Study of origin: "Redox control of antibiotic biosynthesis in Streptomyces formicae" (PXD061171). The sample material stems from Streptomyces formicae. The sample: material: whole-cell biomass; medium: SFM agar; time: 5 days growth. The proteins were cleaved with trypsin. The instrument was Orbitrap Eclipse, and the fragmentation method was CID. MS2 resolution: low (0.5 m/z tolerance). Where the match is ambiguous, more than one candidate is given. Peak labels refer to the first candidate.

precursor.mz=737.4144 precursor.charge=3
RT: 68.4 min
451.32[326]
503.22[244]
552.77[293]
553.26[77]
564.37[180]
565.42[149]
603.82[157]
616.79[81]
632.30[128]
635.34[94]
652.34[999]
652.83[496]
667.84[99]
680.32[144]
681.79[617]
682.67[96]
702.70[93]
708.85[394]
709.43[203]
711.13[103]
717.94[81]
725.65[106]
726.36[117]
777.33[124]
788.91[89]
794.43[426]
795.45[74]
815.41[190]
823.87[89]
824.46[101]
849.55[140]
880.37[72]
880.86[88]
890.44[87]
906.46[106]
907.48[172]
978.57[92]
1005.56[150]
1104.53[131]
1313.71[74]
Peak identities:
ion	m/z
y1	451.32
b7 2+	503.22
b8 2+	552.77
y8 2+	603.82
b9 2+	616.79
b10 2+	652.34
y3	680.32
b11 2+	708.85
y4-NH3	777.33
y4	794.43
y4 isotope	795.45
b13 2+	823.87
b14 2+	880.86
y5-NH3	890.44
b6	906.46
y5	907.48
y6	978.57
b7	1005.56
b8	1104.53
Sequences that fit:
#1 (tmtpro)-TVDTGQVVQAINDNK(tmtpro) (confidence 99%)
Modified residues: a TMTpro tag on the N-terminus and a TMTpro tag on K15
Molecular formula: C82[13C]14H162N22[15N]4O32
Calculated monoisotopic mass: 2209.2200 Da
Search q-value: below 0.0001
From protein: ATP-dependent zinc metalloprotease FtsH (ftsH, A0A291QCN8)
Protein's organism: Streptomyces formicae
Neutral mass: 2209.221 Da
Stretches of unproven order: T1-Q6